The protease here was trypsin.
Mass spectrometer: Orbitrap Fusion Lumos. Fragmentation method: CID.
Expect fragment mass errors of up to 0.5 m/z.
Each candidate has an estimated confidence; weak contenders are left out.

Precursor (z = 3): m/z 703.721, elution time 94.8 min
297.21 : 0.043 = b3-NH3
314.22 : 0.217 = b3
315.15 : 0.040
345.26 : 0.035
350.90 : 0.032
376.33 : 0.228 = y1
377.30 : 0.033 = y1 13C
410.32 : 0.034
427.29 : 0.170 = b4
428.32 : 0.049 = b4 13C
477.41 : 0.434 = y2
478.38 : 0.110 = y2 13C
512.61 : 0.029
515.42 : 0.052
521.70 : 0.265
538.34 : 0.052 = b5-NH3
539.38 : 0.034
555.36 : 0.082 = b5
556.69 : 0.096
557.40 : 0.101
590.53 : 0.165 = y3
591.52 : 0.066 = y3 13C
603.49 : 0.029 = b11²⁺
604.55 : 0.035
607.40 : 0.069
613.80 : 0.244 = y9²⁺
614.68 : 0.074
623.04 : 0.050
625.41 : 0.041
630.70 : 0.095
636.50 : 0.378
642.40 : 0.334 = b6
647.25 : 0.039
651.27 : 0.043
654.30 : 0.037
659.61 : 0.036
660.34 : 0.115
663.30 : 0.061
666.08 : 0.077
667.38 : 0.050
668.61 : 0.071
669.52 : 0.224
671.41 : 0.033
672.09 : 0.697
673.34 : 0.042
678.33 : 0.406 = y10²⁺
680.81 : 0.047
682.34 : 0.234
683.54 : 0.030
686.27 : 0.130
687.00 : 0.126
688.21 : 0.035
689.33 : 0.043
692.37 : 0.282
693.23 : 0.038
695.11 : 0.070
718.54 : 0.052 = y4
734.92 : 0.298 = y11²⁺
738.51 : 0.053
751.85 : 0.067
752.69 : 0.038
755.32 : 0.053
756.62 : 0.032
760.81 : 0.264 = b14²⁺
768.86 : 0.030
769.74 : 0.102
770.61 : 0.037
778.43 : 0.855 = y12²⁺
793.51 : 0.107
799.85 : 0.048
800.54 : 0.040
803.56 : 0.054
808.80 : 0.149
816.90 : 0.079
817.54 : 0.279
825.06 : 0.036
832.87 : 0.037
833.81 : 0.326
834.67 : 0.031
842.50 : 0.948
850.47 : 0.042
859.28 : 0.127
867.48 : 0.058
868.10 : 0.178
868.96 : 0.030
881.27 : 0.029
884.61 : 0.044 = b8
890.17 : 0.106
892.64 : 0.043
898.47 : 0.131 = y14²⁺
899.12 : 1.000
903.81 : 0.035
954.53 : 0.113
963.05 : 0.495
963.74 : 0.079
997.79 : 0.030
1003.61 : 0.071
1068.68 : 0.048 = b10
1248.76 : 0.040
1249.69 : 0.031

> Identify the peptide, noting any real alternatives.
NAQLQSLELAHADQLTK[TMT6plex] (confident)

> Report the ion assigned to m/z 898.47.
m/z 898.47 is identified as y14²⁺, representing the last 14 residues (LQSLELAHADQLTK), charge 2+.

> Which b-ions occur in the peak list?
b3, b4, b5, b6, b8, b10, b11 and b14.

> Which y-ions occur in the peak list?
y1, y2, y3, y4, y9, y10, y11, y12 and y14.